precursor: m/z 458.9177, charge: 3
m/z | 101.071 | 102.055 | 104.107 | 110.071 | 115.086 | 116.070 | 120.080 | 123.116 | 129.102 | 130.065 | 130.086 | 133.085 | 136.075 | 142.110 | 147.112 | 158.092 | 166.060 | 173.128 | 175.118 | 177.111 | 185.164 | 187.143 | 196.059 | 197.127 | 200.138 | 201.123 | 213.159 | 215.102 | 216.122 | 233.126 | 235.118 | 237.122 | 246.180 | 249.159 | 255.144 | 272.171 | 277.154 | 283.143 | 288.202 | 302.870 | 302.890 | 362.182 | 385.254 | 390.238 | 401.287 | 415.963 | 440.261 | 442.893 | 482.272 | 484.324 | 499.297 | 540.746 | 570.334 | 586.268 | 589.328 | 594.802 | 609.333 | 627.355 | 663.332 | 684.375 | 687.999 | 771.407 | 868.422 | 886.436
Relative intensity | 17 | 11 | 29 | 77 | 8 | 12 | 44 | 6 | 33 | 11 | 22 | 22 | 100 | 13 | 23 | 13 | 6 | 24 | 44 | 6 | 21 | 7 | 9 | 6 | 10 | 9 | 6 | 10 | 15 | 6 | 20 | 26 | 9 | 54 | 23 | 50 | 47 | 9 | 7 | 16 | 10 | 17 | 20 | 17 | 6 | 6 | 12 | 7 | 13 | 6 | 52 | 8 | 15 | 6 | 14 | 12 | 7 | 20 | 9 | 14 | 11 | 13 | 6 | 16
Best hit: IYLVDSGGANLPR
Certainty: high, 99%
Formula: C61H99N17O19; Calculated monoisotopic mass: 1373.7303 Da; Mass error: +0.7 ppm; Share of listed intensity explained: 46%; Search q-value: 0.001; Source protein: Methylcrotonoyl-CoA carboxylase beta chain, mitochondrial (Mccc2, Q3ULD5); Protein positions: 168-180; Protein's organism: Mus musculus; Neutral mass: 1373.731 Da
Peak labels:
* 136.075 = Y immonium
* 249.159 = a2
* 499.297 = y4
* 272.171 = y2
* 277.154 = b2
* 175.118 = y1
* 255.144 = y2-NH3
* 185.164 = internal LV-CO
* 627.355 = y6
* 385.254 = y3
* 390.238 = b3
* 886.436 = y9
* 570.334 = y5
* 684.375 = y7
* 771.407 = y8
* 482.272 = y4-NH3
* 158.092 = y1-NH3
* 215.102 = internal VD
* 868.422 = y9-H2O
* 213.159 = internal LV

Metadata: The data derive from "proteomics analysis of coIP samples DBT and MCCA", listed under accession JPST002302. Biological source: Mus musculus. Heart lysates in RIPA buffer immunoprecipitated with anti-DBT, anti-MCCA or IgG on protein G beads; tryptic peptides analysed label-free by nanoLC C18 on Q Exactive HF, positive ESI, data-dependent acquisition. Recorded for this sample: treatment: anti-MCCA antibody pull-down. For digestion, trypsin was used. Fragmentation method: HCD.